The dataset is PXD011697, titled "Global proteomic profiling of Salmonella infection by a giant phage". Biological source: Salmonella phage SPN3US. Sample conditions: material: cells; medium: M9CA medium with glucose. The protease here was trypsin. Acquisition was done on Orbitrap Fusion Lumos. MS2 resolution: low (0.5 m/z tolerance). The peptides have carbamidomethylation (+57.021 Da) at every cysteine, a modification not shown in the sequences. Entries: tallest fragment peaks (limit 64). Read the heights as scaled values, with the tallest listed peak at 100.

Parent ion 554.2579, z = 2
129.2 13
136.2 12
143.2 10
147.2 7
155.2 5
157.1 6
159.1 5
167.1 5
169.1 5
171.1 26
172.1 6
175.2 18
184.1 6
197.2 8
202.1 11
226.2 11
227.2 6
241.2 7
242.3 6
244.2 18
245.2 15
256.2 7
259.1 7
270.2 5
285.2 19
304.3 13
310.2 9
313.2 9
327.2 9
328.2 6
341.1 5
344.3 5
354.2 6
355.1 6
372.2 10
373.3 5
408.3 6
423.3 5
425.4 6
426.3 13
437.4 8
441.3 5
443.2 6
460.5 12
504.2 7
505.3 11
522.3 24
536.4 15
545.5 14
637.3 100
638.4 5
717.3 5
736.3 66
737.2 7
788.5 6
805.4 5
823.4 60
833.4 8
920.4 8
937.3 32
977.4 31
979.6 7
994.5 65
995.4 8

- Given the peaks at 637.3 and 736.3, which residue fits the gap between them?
  A difference of 99.0 is observed; it matches valine (V), residue mass 99.1.

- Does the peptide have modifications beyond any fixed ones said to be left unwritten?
  Yes, the peptide has dioxidation on W7.

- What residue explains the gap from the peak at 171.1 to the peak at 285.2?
  The spacing of 114.1 matches asparagine (N), whose residue mass is 114.0.

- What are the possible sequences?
  LGNSVDW(diox)ER
Confidence: very likely, 90%

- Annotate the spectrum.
  a2	143.2
y1-H2O	157.1
b2	171.1
y1	175.2
b3	285.2
y2	304.3
y4-H2O^2	310.2
a4	344.3
b4-H2O	354.2
b4	372.2
y7-H2O^2	460.5
y3-H2O	504.2
y3-NH3	505.3
y3	522.3
prec-H2O^2	545.5
y4	637.3
y4 isotope	638.4
y5	736.3
y5 isotope	737.2
y6-H2O	805.4
y6	823.4
y7-NH3	920.4
y7	937.3
y8-NH3	977.4
y8	994.5
y8 isotope	995.4

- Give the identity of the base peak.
  Peak m/z 637.3 -> y4: the last 4 residues (DWER), charge 1+.